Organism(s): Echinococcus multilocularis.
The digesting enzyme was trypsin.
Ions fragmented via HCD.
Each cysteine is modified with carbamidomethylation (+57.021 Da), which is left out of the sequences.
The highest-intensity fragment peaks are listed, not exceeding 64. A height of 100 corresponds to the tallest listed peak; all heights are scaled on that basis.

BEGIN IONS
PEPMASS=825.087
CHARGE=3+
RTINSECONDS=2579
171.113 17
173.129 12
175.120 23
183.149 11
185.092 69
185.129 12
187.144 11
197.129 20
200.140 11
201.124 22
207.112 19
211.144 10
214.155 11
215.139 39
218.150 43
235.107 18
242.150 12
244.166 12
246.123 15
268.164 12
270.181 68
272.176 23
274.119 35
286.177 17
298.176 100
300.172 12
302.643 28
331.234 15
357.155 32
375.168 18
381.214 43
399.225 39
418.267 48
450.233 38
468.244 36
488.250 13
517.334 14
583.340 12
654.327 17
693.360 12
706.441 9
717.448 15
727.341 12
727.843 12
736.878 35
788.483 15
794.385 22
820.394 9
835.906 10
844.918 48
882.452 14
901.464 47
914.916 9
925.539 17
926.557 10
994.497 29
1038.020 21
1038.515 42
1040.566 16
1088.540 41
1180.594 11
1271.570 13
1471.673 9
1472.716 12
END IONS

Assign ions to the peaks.
218.150 y2; 331.234 y3; 418.267 y4; 517.334 y5; 717.448 y7; 788.483 y8; 925.539 y9; 1040.566 y10; 693.360 y13++; 736.878 y14++; 794.385 y15++; 844.918 y16++; 901.464 y17++; 994.497 y18++; 1038.020 y19++; 1180.594 y22++; 185.092 b2; 298.176 b3; 399.225 b4; 1088.540 b10; 200.140 y2-H2O; 201.124 y2-NH3; 835.906 y16-H2O++; 381.214 b4-H2O; 468.244 b5-H2O; 654.327 b6-H2O; 270.181 a3; 185.129 internal-AI; 187.144 internal-IT-CO; 197.129 internal-IT-H2O; 215.139 internal-IT; 246.123 internal-SW-CO; 268.164 internal-AIT-H2O; 272.176 internal-WI-CO; 274.119 internal-SW; 286.177 internal-AIT; 300.172 internal-WI; 357.155 internal-TSW-H2O; 375.168 internal-TSW; 488.250 internal-ITSW; 1038.515 y19++ 13C

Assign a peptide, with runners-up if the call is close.
- [Acetyl]-AAITSWITDSGCKDHASLVSIAK: 99%

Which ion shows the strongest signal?
The ion at m/z 298.176 is b3, corresponding to the first 3 residues (AAI), charge 1+.